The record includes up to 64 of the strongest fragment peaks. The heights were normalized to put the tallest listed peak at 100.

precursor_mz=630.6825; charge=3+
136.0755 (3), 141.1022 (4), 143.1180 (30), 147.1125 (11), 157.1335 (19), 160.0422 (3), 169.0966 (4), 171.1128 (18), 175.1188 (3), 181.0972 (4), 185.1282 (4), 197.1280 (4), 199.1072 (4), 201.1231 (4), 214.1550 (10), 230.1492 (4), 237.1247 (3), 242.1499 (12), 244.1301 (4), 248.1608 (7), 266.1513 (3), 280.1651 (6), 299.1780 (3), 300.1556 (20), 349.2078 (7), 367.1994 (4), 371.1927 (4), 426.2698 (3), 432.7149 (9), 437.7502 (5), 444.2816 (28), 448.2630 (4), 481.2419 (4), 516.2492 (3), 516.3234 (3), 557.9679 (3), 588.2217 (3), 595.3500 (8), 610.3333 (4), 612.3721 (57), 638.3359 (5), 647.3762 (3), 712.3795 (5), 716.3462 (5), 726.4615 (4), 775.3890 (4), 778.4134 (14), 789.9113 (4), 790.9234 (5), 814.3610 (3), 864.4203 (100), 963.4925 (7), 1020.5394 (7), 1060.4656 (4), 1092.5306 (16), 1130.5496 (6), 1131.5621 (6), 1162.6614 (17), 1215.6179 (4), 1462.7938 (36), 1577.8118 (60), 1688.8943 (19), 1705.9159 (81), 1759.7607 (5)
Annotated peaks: 147.1125 y1 +K | 248.1608 y2 +T | 349.2078 y3 +T | 595.3500 y5 +FV | 610.3333 y10(2+) | 1462.7938 y13 +SGV | 1577.8118 y14 +D | 1705.9159 y15 +K | 185.1282 b2 +AI | 230.1492 y2-18 | 1688.8943 y15-17 | 157.1335 a2 | 244.1301 internal SGV
Sequence: AIKDSGVPREELFVTTK
Assignment confidence: high, 99%
Mods: none
Theoretical neutral mass: 1889.0258 Da
Intensity explained: 35%
Bond coverage: 8 of 16
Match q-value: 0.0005
Protein match: Glycerol 2-dehydrogenase (NADP(+)) (GCY1, Q5ADT4)
Protein's organism: Candida albicans
Observed mass: 1889.026 Da
Stretches of unproven order: A1-I2, S5-V7, P8-L12, F13-V14

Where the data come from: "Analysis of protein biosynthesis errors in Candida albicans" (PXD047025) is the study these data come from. organism=Candida albicans. Sample details: strain: T0; genotype: wild type; material: cells; medium: YPD; time: exponential phase (OD 1.0-1.5). Digestion: trypsin. The instrument used was Q Exactive.